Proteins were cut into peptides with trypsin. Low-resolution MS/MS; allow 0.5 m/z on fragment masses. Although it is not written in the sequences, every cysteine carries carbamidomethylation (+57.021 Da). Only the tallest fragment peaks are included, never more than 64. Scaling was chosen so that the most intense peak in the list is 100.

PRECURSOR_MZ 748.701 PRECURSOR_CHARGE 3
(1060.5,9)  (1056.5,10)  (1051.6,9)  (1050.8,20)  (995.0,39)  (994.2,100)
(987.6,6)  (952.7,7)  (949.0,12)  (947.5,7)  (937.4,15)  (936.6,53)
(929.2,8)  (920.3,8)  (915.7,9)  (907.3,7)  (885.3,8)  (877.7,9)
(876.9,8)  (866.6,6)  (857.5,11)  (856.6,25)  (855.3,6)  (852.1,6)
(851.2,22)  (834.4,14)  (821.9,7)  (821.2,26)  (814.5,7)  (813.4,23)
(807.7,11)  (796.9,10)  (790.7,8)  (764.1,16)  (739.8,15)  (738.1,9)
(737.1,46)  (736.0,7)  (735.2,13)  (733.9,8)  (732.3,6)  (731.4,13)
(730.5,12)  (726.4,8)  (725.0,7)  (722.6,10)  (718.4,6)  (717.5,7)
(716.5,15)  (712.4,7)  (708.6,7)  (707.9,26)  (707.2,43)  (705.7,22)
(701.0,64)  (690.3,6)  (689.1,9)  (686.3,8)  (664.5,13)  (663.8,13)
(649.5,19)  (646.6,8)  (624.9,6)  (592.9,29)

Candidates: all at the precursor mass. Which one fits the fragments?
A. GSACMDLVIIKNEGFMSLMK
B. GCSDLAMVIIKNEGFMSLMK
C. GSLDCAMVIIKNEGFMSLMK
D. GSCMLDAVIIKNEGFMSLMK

C.

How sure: 99%
Ion assignments: y10 2+ 592.9; y11 2+ 649.5; y18 3+ 701.0; b13 2+ 716.5; b7 735.2; y7 813.4; y7 iso1 814.5; y14 2+ 821.2; b8 834.4; y15 2+ 856.6; y16 2+ 936.6; b9 947.5; y17 2+ 994.2; y18 2+ 1050.8; y9 1056.5; b10 1060.5